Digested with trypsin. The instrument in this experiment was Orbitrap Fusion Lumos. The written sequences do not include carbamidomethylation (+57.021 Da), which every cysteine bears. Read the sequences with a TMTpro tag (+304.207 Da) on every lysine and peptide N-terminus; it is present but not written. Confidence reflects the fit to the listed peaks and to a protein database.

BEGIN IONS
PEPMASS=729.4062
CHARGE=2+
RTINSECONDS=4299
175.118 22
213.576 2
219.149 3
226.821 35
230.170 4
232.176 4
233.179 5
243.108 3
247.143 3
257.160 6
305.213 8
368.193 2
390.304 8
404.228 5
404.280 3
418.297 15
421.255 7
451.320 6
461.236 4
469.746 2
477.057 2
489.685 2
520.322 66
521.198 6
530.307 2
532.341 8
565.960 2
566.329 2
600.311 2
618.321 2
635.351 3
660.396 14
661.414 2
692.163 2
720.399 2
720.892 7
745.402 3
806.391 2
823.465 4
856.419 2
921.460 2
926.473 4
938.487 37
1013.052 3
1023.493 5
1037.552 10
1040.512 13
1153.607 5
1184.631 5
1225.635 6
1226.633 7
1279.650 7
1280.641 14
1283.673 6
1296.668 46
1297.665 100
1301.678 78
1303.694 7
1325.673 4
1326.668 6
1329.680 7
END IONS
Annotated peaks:
| m/z | ion |
|---|---|
| 175.118 | y(1) |
| 257.160 | y(2)-NH3 |
| 305.213 | cleaved tag |
| 390.304 | a(1) |
| 404.228 | y(3)-NH3 |
| 418.297 | b(1) |
| 421.255 | y(3) |
| 461.236 | internal DVFV |
| 520.322 | y(4) |
| 521.198 | internal NQYD |
| 532.341 | b(2) |
| 618.321 | y(5)-NH3 |
| 635.351 | y(5) |
| 660.396 | b(3) |
| 720.399 | precursor-H2O++ |
| 720.892 | precursor-NH3++ |
| 823.465 | b(4) |
| 921.460 | b(5)-NH3 |
| 926.473 | y(7) |
| 938.487 | b(5) |
| 1023.493 | y(8)-NH3 |
| 1037.552 | b(6) |
| 1040.512 | y(8) |
| 1184.631 | b(7) |
| 1283.673 | b(8) |
First choice: LNQYDVFVR
Reliability: secure, 99%
PTMs: only the fixed ones
Elemental formula: C61[13C]7H105N15[15N]2O18
Theoretical neutral mass: 1456.7999 Da
Mass error: -1.4 ppm
Measured neutral mass: 1456.798 Da